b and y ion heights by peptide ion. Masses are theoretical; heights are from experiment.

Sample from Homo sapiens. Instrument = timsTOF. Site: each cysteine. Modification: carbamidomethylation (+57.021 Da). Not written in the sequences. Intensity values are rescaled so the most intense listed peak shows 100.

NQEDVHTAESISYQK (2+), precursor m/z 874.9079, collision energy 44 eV
<pre>
275.171=76 "y2+"
723.306=100 "b6+"
824.353=91 "b7+"
925.463=27 "y8+"
1111.465=68 "b10+"
</pre>

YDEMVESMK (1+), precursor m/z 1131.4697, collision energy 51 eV
<pre>
365.185=90 "y3+"
408.140=70 "b3+"
494.228=75 "y4+"
539.181=16 "b4+"
593.296=100 "y5+"
638.249=65 "b5+"
767.292=100 "b6+"
985.364=14 "b8+"
</pre>

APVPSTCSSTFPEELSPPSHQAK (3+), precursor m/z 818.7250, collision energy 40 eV
<pre>
268.166=32 "b3+"
334.180=53 "y6++"
382.706=39 "y7++"
426.222=29 "y8++"
553.298=20 "b6+"
611.807=23 "y11++"
660.333=26 "y12++"
667.352=18 "y6+"
713.329=44 "b7+"
764.405=100 "y7+"
800.361=19 "b8+"
851.437=90 "y8+"
887.393=20 "b9+"
964.521=9 "y9+"
988.440=36 "b10+"
1001.962=70 "y18++"
1093.564=45 "y10+"
1094.005=33 "y20++"
1135.509=22 "b11+"
1319.659=9 "y12+"
1466.727=14 "y13+"
</pre>

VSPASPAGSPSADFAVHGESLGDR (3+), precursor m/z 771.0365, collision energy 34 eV
<pre>
442.230=84 "b5+"
547.283=91 "y5+"
733.348=61 "y7+"
779.368=63 "y15++"
870.406=45 "y8+"
886.914=42 "y18++"
935.440=48 "y19++"
969.475=34 "y9+"
978.956=100 "y20++"
1014.474=52 "y21++"
1124.522=11 "b13+"
</pre>

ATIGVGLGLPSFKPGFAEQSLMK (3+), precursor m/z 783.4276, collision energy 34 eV
<pre>
343.198=81 "b4+"
442.266=86 "b5+"
669.393=100 "b8+"
783.903=71 "y14++"
868.956=84 "y16++"
879.530=67 "b10+"
954.008=12 "y18++"
1003.543=55 "y19++"
1032.053=54 "y20++"
1107.550=81 "y10+"
</pre>

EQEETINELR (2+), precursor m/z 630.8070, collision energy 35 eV
<pre>
288.203=61 "y2+"
531.289=35 "y4+"
644.373=49 "y5+"
745.420=48 "y6+"
844.368=7 "b7+"
874.463=100 "y7+"
1003.505=91 "y8+"
1131.564=49 "y9+"
</pre>

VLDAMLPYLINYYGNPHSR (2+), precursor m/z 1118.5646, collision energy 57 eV
<pre>
328.187=46 "b3+"
399.210=31 "y3+"
399.224=100 "b4+"
496.263=53 "y4+"
530.264=79 "b5+"
610.306=61 "y5+"
643.348=45 "b6+"
667.327=24 "y6+"
740.401=28 "b7+"
830.390=94 "y7+"
903.464=37 "b8+"
993.454=47 "y8+"
1016.549=32 "b9+"
1107.497=36 "y9+"
1129.633=15 "b10+"
1220.581=39 "y10+"
1593.781=33 "y13+"
</pre>

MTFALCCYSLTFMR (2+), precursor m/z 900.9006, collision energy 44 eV
<pre>
380.164=79 "b3+"
451.201=100 "b4+"
554.276=36 "y4+"
564.285=51 "b5+"
667.360=63 "y5+"
754.392=77 "y6+"
917.455=70 "y7+"
1077.486=20 "y8+"
1237.516=47 "y9+"
1350.600=80 "y10+"
1568.706=25 "y12+"
</pre>

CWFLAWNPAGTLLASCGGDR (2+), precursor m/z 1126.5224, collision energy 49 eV
<pre>
347.117=57 "b2+"
494.186=100 "b3+"
564.219=63 "y5+"
607.270=29 "b4+"
651.252=61 "y6+"
678.307=40 "b5+"
722.289=61 "y7+"
835.373=27 "y8+"
864.386=12 "b6+"
948.457=19 "y9+"
978.429=50 "b7+"
1177.563=89 "y12+"
1274.616=31 "y13+"
1304.588=11 "b11+"
1388.659=44 "y14+"
</pre>

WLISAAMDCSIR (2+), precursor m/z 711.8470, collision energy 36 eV
<pre>
300.171=100 "b2+"
413.255=28 "b3+"
535.266=5 "y4+"
571.324=18 "b5+"
642.361=32 "b6+"
650.293=39 "y5+"
773.401=28 "b7+"
781.333=67 "y6+"
852.370=58 "y7+"
923.407=88 "y8+"
1010.439=27 "y9+"
1048.459=20 "b9+"
1123.523=39 "y10+"
1236.608=19 "y11+"
</pre>